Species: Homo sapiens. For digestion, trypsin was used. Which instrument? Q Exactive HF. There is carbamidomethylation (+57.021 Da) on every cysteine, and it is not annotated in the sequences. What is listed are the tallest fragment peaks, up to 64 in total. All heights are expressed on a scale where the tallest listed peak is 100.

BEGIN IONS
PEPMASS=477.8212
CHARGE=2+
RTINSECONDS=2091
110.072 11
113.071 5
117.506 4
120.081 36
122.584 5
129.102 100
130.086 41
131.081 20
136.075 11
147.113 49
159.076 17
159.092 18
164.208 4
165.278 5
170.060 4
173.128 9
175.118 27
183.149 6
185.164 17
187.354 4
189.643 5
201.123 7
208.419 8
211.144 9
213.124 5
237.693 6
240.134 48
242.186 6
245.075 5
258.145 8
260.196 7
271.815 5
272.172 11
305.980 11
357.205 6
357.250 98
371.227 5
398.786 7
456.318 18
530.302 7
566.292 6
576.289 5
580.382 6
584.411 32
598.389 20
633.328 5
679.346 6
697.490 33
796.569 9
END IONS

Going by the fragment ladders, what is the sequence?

Since the precursor at m/z 477.8212 has charge 2+, its neutral mass is 953.628 Da.

y ladder as read from the C-terminus, with water plus a proton (19.018) as the base:
y1 147.113: +128.095 = K
y2 260.196: +113.083 = L/I
y3 357.250: +97.054 = P
y4 456.318: +99.068 = V
y5 584.411: +128.093 = K
y6 697.490: +113.079 = L/I
y7 796.569: +99.079 = V
Subtract the last y ion from the whole peptide (MH+): 158.07 = a gap (could be A + S, or G + T, in either order)

b ladder (N-terminus first), start = proton (1.007):
b2 159.076: +158.069 = a gap (could be A + S, or G + T, in either order)
b3 258.145: +99.069 = V
b4 371.227: +113.082 = L/I
b6 598.389: +227.162 = a gap (could be K + V, in either order)
Whole peptide (MH+, less water) minus the last b ion: 338.24 = an unassigned stretch

What the steps support is (158.069 Da)VLKVPLK; they leave the rest open. Leu and Ile weigh the same, so both are written L.

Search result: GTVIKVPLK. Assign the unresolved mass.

158.069 = GT (calculated 158.069)
Total: 953.627 Da calculated, 953.628 Da from the precursor.

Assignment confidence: confident, 99%
Peak labels: 129.10: y(1)-H2O, 130.09: y(1)-NH3, 131.08: a(2), 147.11: y(1), 159.08: b(2), 173.13: internal-TV-CO, 183.15: internal-PL-CO, 201.12: internal-TV, 211.14: internal-PL, 240.13: b(3)-H2O, 242.19: y(2)-H2O, 258.15: b(3), 260.20: y(2), 357.25: y(3), 371.23: b(4), 398.79: y(7)^2, 456.32: y(4), 580.38: b(6)-H2O, 584.41: y(5), 598.39: b(6), 697.49: y(6), 796.57: y(7)